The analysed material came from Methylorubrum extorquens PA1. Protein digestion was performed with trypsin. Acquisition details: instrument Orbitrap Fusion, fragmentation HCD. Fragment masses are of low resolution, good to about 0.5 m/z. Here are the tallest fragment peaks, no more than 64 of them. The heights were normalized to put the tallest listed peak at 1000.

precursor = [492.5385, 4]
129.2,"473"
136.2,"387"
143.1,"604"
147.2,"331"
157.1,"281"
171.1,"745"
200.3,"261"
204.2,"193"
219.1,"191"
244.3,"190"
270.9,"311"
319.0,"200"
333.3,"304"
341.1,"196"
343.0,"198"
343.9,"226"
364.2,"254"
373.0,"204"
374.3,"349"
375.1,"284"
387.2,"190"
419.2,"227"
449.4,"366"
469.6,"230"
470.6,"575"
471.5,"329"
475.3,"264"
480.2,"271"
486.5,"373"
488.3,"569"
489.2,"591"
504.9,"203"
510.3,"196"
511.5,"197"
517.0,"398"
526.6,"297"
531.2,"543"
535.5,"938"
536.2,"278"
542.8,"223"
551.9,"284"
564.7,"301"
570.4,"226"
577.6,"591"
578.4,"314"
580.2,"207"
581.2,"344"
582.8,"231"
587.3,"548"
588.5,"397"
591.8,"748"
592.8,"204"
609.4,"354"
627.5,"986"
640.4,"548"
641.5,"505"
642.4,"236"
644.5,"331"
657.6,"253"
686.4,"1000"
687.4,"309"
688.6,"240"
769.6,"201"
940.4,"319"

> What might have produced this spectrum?
1. VVRDGLKGDELVVVNGVAK (confidence 0.99)

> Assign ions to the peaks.
129.2: y1-H2O; 147.2: y1; 171.1: a2; 343.9: y7²⁺; 374.3: y4; 488.3: y5; 510.3: b5-NH3; 535.5: b10²⁺; 570.4: y6-NH3; 587.3: y6; 591.8: b11²⁺; 640.4: b6; 686.4: y7; 687.4: y7 13C

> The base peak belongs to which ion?
m/z 686.4 is assigned as y7, that is, the last 7 residues (VVNGVAK), charge 1+.

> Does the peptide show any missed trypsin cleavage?
Missed cleavage count: 2; located after R3 and K7.

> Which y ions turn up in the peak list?
y1, y4, y5, y6 and y7.

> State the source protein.
RND efflux transporter, MFP subunit (TK0001_0802, A0A1P8QN76), residues 344 to 362; the same sequence is also encoded elsewhere (other genes: 2).